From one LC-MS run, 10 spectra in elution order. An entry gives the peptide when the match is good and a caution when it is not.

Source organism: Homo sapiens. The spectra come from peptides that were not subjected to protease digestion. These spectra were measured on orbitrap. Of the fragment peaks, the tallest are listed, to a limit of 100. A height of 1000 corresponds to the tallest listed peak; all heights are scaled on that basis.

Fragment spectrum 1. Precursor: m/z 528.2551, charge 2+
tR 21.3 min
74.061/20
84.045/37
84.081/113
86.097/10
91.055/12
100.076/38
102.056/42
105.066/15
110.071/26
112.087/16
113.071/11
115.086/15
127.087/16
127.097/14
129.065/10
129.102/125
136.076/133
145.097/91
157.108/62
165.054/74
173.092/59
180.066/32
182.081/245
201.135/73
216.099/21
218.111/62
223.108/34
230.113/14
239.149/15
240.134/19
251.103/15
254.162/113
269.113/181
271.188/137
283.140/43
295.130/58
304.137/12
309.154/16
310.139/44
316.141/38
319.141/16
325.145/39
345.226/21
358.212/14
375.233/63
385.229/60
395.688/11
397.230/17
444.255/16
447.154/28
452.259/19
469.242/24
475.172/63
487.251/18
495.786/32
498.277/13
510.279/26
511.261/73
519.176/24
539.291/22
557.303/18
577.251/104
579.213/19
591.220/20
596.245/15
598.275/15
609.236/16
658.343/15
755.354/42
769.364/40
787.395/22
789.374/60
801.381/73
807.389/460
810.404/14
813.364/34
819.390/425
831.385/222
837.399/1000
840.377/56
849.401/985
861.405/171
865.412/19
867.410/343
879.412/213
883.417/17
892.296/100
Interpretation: ATQKQTESY - good
Monoisotopic mass: 1054.4931 Da; Precursor error: +2.4 ppm; Backbone bonds with an ion: 6 of 8; Species: Homo sapiens; Neutral mass: 1054.496 Da
Fragment ions:
182.081: y1
269.113: y2
136.076: imm Y
84.081: imm K-NH3
145.097: a2
173.092: b2
283.140: b3-H2O
755.354: y6
102.056: imm E
84.045: imm E-H2O
787.395: b7
539.291: b5-H2O
74.061: imm T
865.412: y7-H2O
557.303: b5
883.417: y7
658.343: b6
251.103: y2-H2O

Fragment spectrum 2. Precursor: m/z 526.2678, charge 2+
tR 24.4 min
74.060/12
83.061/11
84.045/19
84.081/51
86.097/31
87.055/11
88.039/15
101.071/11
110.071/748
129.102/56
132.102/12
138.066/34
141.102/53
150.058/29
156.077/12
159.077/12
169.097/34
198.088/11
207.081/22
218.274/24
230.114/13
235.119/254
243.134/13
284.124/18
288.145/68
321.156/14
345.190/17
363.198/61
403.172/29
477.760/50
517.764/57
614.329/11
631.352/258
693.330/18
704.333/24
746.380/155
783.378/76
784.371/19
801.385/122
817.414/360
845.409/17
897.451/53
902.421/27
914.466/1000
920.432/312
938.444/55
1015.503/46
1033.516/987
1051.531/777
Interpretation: HPADNRTQI - firm
Monoisotopic mass: 1050.5207 Da; Precursor error: +0.4 ppm; Backbone bonds with an ion: 5 of 8; Species: Homo sapiens; Neutral mass: 1050.521 Da
Fragment ions:
914.466: y8
1051.531: prec
110.071: imm H
817.414: y7
920.432: b8
631.352: y5
235.119: b2
746.380: y6
288.145: b3-H2O
141.102: int(PA-CO)
169.097: int(PA)
86.097: imm L/I
403.172: b4-H2O
902.421: b8-H2O
84.045: imm Q-NH3
284.124: int(PAD)
88.039: imm D
230.114: int(TQ)
243.134: y2-NH3
132.102: y1
74.060: imm T
101.071: imm Q
614.329: y5-NH3
87.055: imm N

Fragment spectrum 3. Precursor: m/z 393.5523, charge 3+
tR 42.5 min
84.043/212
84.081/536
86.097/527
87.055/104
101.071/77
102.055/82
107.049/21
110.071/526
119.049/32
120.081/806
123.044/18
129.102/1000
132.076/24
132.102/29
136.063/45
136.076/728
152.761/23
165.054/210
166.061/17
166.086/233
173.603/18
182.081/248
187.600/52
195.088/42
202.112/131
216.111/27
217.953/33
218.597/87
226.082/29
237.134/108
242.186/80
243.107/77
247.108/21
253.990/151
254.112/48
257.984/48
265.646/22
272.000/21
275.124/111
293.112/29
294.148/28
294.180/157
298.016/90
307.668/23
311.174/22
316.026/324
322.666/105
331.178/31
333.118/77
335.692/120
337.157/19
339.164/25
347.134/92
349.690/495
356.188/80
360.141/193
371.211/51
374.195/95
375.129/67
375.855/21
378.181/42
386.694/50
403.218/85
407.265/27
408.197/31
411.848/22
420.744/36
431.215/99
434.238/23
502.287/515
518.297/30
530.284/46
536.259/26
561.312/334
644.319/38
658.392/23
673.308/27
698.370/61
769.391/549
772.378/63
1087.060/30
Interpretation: VHHGVNQLKF - firm
Monoisotopic mass: 1177.6356 Da; Precursor error: -0.5 ppm; Backbone bonds with an ion: 8 of 9; Species: Homo sapiens; Neutral mass: 1177.635 Da
Fragment ions:
120.081: imm F
84.081: imm K-NH3
86.097: imm L/I
110.071: imm H
502.287: a5
166.086: y1
84.043: imm Q-NH3
294.180: y2
237.134: b2
322.666: b6++
87.055: imm N
431.215: b4
374.195: b3
403.218: a4
101.071: imm Q
772.378: b7
187.600: b3++
386.694: b7++
530.284: b5
378.181: b7-NH3++
644.319: b6
408.197: int(HGVN)
518.297: y4-NH3
216.111: b4++
407.265: y3
434.238: b8-H2O++
265.646: b5++

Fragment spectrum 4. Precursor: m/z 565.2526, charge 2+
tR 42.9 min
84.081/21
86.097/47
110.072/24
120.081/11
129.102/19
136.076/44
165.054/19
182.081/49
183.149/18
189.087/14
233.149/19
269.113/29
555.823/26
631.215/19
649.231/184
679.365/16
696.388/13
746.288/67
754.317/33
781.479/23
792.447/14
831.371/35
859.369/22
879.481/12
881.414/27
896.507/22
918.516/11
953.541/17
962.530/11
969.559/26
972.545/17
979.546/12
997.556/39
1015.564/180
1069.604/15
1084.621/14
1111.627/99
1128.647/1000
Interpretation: TM[+15.9949]YREGPPY - fair / STDDTEIVSY - speculative
More than one peptide fits the precursor and some of the fragments.
Neutral mass: 1128.491 Da
Fragment ions under the best match:
182.081: y1
136.076: imm Y
754.317: b6
881.414: y7

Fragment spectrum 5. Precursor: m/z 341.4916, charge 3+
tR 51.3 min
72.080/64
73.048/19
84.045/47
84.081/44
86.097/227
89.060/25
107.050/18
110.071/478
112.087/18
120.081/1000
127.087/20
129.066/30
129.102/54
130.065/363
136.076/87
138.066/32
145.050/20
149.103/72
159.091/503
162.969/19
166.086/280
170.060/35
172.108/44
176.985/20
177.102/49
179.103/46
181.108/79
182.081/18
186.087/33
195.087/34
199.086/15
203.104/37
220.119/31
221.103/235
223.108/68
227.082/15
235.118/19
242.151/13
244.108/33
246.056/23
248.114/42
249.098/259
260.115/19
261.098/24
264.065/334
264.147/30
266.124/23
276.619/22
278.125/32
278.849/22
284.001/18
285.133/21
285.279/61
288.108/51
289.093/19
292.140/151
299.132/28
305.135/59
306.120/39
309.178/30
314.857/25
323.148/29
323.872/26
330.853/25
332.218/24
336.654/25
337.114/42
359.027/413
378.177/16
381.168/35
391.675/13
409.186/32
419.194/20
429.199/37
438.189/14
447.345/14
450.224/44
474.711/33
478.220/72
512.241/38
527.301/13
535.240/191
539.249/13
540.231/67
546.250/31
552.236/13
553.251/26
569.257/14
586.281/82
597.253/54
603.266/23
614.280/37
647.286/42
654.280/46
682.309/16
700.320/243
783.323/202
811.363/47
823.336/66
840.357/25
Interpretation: GQHPGHWGF - firm
Monoisotopic mass: 1021.4518 Da; Precursor error: +1.1 ppm; Backbone bonds with an ion: 7 of 8; Species: Homo sapiens; Neutral mass: 1021.453 Da
Fragment ions:
120.081: imm F
159.091: imm W
110.071: imm H
166.086: y1
700.320: y6
783.323: b7-NH3
535.240: int(PGHWG)
292.140: int(HPG)
586.281: a6
478.220: int(PGHW)
223.108: y2
305.135: b3-H2O
597.253: b6-NH3
84.045: imm Q-NH3
306.120: b3-NH3
614.280: b6
429.199: b8++
381.168: int(GHW)
195.087: int(GH)
244.108: int(WG)
186.087: b2
474.711: y8-NH3++
409.186: y3
546.250: y4
323.148: b3
299.132: b6-NH3++
840.357: b8-NH3
603.266: y5
266.124: int(QH)
419.194: y7++
235.118: int(HP)
438.189: int(GHWG)
391.675: b7-H2O++

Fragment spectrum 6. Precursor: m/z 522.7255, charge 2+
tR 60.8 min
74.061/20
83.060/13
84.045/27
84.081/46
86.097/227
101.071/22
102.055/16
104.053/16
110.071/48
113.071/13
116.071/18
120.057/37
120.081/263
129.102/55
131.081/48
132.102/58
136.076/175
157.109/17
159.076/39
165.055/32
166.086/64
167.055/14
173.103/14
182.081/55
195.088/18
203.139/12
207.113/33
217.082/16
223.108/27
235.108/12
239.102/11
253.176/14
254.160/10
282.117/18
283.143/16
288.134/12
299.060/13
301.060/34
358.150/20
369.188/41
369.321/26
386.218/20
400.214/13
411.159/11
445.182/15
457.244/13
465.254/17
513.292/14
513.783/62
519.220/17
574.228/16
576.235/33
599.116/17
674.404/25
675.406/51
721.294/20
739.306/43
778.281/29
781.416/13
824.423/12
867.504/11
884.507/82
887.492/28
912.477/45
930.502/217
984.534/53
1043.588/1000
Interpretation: ASFYGHSEF - firm
Monoisotopic mass: 1043.4349 Da; Precursor error: +1.5 ppm; Backbone bonds with an ion: 5 of 8; Species: Homo sapiens; Neutral mass: 1043.436 Da
Fragment ions:
120.081: imm F
136.076: imm Y
166.086: y1
131.081: a2
110.071: imm H
739.306: y6
159.076: b2
576.235: y5
84.045: imm E-H2O
358.150: int(YGH)
721.294: y6-H2O
282.117: int(GHS)
519.220: y4
102.055: imm E
445.182: int(YGHS)
288.134: b3-H2O

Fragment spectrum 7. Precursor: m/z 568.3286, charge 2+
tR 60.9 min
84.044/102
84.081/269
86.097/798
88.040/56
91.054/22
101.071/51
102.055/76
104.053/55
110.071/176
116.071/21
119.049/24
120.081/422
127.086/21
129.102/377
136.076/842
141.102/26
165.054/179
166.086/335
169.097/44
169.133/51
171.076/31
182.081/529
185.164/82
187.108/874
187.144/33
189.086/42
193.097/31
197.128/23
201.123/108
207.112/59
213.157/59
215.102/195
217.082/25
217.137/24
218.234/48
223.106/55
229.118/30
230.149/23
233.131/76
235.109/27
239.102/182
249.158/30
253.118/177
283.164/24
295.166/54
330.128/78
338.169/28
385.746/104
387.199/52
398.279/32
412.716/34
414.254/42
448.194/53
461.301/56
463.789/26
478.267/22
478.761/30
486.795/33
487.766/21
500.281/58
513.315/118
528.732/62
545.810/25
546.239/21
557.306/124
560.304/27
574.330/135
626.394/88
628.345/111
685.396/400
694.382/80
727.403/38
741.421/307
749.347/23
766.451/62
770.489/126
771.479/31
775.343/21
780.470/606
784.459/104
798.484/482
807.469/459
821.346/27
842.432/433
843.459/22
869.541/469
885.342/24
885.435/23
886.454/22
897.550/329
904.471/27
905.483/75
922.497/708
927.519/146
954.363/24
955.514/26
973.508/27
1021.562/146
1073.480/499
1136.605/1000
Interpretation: RTELGKLVGY - firm
Monoisotopic mass: 1134.6397 Da; Precursor error: +2.6 ppm; Backbone bonds with an ion: 7 of 9; Species: Homo sapiens; Neutral mass: 1134.643 Da
Fragment ions:
136.076: imm Y
86.097: imm L/I
780.470: b7-H2O
182.081: y1
798.484: b7
685.396: b6
897.550: b8
84.081: imm K-NH3
239.102: y2
770.489: a7
557.306: b5
84.044: imm E-H2O
102.055: imm E
500.281: b4
387.199: b3
338.169: y3
Looks chimeric with: DVDIRKDLY (2+, m/z 568.80): b2 215.102, y2 295.166, b3 330.128, y6 807.469, b7 842.432, y7 922.497, b8 955.514, y8 1021.562

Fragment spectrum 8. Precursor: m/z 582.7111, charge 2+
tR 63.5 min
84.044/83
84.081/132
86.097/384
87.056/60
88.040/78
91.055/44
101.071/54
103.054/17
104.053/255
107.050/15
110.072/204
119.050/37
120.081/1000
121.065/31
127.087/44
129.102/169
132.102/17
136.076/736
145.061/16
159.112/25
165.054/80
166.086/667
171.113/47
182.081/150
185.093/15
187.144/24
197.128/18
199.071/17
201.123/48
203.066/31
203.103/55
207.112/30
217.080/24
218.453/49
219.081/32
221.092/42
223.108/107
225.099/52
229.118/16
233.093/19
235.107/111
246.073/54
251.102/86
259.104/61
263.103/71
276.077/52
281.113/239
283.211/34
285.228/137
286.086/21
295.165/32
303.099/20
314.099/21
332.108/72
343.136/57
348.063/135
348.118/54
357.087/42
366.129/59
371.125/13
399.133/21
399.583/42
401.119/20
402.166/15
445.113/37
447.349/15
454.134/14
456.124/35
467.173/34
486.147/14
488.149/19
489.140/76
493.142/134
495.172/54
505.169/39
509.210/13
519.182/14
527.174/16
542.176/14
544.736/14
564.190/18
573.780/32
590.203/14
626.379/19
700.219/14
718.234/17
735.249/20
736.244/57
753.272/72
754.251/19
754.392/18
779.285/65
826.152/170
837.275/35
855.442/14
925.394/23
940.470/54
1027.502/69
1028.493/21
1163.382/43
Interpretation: YSDESGNMDF - firm
Monoisotopic mass: 1163.4077 Da; Precursor error: -0.1 ppm; Backbone bonds with an ion: 6 of 9; Species: Homo sapiens; Neutral mass: 1163.408 Da
Fragment ions:
120.081: imm F
136.076: imm Y
166.086: y1
104.053: imm M
281.113: y2
223.108: a2
251.102: b2
84.044: imm E-H2O
88.040: imm D
753.272: b7
332.108: int(SDE)
263.103: y2-H2O
259.104: int(SGN)
87.056: imm N
366.129: b3
736.244: b7-NH3
495.172: b4
348.118: b3-H2O
467.173: a4
203.066: int(SD)
217.080: int(ES)
314.099: int(SDE-H2O)
233.093: b2-H2O
564.190: b5-H2O
199.071: int(ES-H2O)
145.061: int(SG)

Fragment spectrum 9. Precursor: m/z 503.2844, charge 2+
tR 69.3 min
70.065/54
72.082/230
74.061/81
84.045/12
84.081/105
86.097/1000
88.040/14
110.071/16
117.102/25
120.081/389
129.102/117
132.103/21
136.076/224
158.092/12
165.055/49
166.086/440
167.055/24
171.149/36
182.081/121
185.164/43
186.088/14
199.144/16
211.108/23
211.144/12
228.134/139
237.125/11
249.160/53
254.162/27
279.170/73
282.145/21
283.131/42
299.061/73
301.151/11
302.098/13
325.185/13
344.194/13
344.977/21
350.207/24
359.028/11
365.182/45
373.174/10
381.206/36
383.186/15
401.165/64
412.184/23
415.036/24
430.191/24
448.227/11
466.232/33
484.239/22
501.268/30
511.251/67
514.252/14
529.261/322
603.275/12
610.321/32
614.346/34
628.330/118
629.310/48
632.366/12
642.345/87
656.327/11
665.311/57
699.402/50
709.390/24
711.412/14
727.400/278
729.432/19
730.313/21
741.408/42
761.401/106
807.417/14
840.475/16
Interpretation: VVKGDEVIF - good
Monoisotopic mass: 1004.5542 Da; Precursor error: -0.0 ppm; Backbone bonds with an ion: 4 of 8; Species: Homo sapiens; Neutral mass: 1004.554 Da
Fragment ions:
86.097: imm L/I
166.086: y1
120.081: imm F
727.400: b7
72.082: imm V
628.330: b6
84.081: imm K-NH3
279.170: y2
401.165: int(GDEV)
699.402: a7
171.149: a2
610.321: b6-H2O
709.390: b7-H2O
430.191: int(KGDE)
199.144: b2
840.475: b8
807.417: y7
88.040: imm D
302.098: int(GDE)
84.045: imm E-H2O
301.151: int(KGD)

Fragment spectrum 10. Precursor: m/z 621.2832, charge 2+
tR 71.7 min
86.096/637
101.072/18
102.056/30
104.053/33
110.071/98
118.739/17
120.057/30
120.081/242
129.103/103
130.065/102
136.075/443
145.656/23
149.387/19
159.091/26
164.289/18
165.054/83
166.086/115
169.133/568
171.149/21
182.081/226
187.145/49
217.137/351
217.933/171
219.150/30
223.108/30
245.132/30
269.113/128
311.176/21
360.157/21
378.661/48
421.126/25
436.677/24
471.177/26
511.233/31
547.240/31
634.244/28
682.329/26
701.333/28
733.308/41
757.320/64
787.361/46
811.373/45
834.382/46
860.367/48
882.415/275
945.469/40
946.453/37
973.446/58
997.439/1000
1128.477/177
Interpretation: LMDAERAWSY - firm
Monoisotopic mass: 1240.5547 Da; Precursor error: -2.3 ppm; Backbone bonds with an ion: 7 of 9; Species: Homo sapiens; Neutral mass: 1240.552 Da
Fragment ions:
997.439: y8
86.096: imm L/I
136.075: imm Y
217.137: a2
882.415: y7
182.081: y1
1128.477: y9
269.113: y2
973.446: b8
811.373: y6
104.053: imm M
102.056: imm E
245.132: b2
159.091: imm W
682.329: y5
360.157: b3